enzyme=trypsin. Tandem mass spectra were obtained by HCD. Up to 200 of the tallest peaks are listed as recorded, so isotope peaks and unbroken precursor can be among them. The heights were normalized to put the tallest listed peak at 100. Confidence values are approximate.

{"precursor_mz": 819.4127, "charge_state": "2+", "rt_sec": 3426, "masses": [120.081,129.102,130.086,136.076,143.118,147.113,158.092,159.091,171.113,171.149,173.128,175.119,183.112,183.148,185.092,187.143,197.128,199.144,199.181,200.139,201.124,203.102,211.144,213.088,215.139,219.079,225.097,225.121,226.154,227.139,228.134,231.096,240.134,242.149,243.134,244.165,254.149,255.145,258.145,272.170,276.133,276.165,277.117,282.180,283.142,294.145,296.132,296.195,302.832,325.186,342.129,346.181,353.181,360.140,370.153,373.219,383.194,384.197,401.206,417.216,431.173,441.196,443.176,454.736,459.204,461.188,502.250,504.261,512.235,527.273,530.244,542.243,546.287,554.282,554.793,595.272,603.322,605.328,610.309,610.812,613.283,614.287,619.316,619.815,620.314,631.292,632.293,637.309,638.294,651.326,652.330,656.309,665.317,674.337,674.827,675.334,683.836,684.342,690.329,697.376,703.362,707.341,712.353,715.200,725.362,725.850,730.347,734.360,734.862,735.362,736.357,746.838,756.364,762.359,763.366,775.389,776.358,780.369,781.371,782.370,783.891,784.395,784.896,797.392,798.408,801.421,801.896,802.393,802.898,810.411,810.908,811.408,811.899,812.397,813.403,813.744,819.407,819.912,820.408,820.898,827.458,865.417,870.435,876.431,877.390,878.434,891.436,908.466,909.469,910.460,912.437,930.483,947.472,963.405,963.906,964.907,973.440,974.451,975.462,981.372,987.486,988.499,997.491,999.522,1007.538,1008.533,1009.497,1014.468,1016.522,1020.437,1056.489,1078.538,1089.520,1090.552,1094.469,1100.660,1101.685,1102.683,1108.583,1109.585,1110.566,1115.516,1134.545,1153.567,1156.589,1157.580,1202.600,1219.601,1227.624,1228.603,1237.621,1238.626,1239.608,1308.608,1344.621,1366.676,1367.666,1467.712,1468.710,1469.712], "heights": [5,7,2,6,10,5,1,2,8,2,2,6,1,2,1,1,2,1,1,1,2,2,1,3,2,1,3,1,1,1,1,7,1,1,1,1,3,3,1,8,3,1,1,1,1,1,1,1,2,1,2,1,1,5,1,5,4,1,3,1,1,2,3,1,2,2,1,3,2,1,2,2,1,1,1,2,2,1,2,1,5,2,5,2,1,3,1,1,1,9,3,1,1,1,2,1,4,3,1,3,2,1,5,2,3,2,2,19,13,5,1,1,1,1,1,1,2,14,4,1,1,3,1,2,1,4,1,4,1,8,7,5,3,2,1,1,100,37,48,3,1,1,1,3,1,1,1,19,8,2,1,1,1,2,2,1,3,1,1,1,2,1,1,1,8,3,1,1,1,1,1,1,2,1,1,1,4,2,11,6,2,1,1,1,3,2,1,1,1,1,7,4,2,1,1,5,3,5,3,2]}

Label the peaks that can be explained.
175.119 y1, 272.170 y2, 373.219 y3, 504.261 y4, 651.326 y5, 780.369 y6, 908.466 y7, 454.736 y7++, 1007.538 y8, 1108.583 y9, 554.793 y9++, 1237.621 y10, 619.316 y10++, 1467.712 y12, 734.360 y12++, 783.891 y13++, 171.113 b2, 401.206 b4, 530.244 b5, 631.292 b6, 987.486 b9, 683.836 b12++, 158.092 y1-NH3, 255.145 y2-NH3, 762.359 y6-H2O, 891.436 y7-NH3, 546.287 y9-NH3++, 1219.601 y10-H2O, 610.309 y10-H2O++, 725.362 y12-H2O++, 725.850 y12-NH3++, 775.389 y13-NH3++, 254.149 b3-H2O, 383.194 b4-H2O, 512.235 b5-H2O, 613.283 b6-H2O, 712.353 b7-H2O, 674.827 b12-H2O++, 143.118 a2, 244.165 a3, 502.250 a5, 810.411 precursor-H2O++, 819.407 precursor++, 173.128 int(VT-CO), 183.112 int(VT-H2O), 201.124 int(VT), 203.102 int(TE-CO), 213.088 int(TE-H2O), 231.096 int(TE), 240.134 int(KE-H2O), 258.145 int(KE), 277.117 int(EF), 342.129 int(TEE-H2O), 360.140 int(TEE), 459.204 int(VTEE), 461.188 int(TEET), 120.081 immonium F, 384.197 b4-H2O 13C, 610.812 y10-H2O++ 13C, 614.287 b6-H2O 13C, 619.815 y10++ 13C, 620.314 y10++ 13C2, 632.293 b6 13C, 652.330 y5 13C, 675.334 b12-H2O++ 13C, 684.342 b12++ 13C, 734.862 y12++ 13C, 735.362 y12++ 13C2, 781.371 y6 13C, 782.370 y6 13C2, 810.908 precursor-H2O++ 13C, 811.408 precursor-H2O++ 13C2, 819.912 precursor++ 13C, 820.408 precursor++ 13C2, 909.469 y7 13C, 988.499 b9 13C, 1008.533 y8 13C, 1109.585 y9 13C, 1238.626 y10 13C, 1468.710 y12 13C, 1469.712 y12 13C2

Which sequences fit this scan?
AVTEETVKEFMTPR - almost certain

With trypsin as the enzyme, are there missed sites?
Missed cleavages: 1; C-terminal to K8.

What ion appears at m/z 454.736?
m/z 454.736, ion y7++, the last 7 residues (KEFMTPR), charge 2+.

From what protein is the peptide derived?
Tryptophan--tRNA ligase, cytoplasmic (Wars1, P32921), residues 455 to 468.

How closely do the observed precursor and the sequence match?
We calculate m/z 819.4138, so the error is -1.3 ppm.